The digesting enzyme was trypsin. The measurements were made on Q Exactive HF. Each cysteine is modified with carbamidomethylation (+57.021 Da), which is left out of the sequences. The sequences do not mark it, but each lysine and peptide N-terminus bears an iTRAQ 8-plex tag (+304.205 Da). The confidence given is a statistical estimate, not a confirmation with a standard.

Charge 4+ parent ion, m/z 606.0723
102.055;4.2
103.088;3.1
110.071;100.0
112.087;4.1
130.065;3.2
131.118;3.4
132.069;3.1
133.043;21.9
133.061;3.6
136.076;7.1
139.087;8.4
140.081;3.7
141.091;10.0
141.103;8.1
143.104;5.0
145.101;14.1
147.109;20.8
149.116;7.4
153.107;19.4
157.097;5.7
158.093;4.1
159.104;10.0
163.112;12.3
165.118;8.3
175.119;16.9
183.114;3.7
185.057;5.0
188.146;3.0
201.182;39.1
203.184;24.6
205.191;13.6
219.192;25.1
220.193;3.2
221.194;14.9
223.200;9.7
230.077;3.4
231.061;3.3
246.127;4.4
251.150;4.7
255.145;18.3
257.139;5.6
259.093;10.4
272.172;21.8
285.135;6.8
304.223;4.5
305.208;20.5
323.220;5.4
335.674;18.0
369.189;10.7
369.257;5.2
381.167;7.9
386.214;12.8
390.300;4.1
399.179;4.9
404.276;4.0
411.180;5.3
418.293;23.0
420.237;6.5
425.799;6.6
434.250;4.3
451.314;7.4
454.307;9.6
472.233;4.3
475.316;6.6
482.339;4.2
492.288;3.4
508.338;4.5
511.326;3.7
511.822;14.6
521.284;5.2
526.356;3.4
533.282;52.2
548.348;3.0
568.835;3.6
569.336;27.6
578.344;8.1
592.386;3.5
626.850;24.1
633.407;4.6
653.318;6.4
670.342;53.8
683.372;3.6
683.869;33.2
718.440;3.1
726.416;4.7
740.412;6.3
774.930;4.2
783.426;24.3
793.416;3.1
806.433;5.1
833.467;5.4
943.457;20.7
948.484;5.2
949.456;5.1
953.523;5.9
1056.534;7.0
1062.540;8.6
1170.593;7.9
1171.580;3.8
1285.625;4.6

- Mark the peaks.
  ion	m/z
immonium H	110.07
immonium R-NH3	112.09
immonium C(cam)	133.04
y1-NH3	158.09
y1	175.12
int(DN)	230.08
int(DD)	231.06
int(LH)	251.15
y2-NH3	255.15
int(HF-CO)	257.14
y2	272.17
int(HF)	285.14
y5^2	335.67
y3-NH3	369.19
y3	386.21
a1	390.30
int(HFN)	399.18
int(CLH)	411.18
b1	418.29
b3^2	454.31
y7^2	472.23
b2	475.32
b4^2	511.82
y4	533.28
b5^2	569.34
y5-NH3	653.32
y5	670.34
b7^2	683.37
y6	783.43
y7	943.46
y8	1056.53
y9	1170.59

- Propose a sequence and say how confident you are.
  LGKDDNNLCLHFNPR (near certain)

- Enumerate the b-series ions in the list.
  b1, b2, b3, b4, b5 and b7.

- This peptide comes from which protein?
  Galectin (A0A8C2Y3U7), residues 138 to 152 (shared; other genes: 2).